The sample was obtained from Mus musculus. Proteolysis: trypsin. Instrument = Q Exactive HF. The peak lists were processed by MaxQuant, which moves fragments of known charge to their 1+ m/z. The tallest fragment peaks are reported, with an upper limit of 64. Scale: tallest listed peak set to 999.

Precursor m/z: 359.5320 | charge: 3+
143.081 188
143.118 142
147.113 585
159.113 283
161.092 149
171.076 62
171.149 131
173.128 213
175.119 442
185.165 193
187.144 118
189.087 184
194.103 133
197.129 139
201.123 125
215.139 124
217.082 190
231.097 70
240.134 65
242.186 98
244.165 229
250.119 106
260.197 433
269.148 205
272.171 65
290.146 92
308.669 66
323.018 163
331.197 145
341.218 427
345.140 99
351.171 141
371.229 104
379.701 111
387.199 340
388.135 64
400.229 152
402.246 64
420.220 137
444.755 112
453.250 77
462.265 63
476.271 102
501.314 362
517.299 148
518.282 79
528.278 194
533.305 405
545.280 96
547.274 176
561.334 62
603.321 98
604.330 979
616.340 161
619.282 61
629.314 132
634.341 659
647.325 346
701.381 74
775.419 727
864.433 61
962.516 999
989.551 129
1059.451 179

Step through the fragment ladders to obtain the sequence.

Precursor m/z 359.5320 at 3+ works out to 1075.574 Da neutral mass.

With water plus a proton (19.018) as the starting point, the y ladder from the C-terminus reads:
y1 147.113: +128.095 = K
y2 260.197: +113.084 = L/I
y4 518.282: +258.085 = a mass that would fit E + E
y5 647.325: +129.043 = E
y6 775.419: +128.094 = K
y8 989.551: +214.132 = maybe L/I + T; order not shown
Last y -> MH+ (whole peptide): 87.03 = S

Combined: S<214.132>KE<258.085>LK. These steps give only the mass of each gap. Any L could be I.

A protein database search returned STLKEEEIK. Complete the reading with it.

214.132: TL, 214.132 by calculation
258.085: EE, 258.085 by calculation
Peptide mass: 1075.576 Da (calculated).

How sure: secure, 99%
Fragment ions: 775.419 (y6), 147.113 (y1), 260.197 (y2), 647.325 (y5), 189.087 (b2), 161.092 (a2), 629.314 (y5-H2O), 989.551 (y8), 444.755 (y7++), 379.701 (y6-NH3++), 371.229 (y3-H2O), 242.186 (y2-H2O), 518.282 (y4), 388.135 (int. EEE), 171.076 (b2-H2O)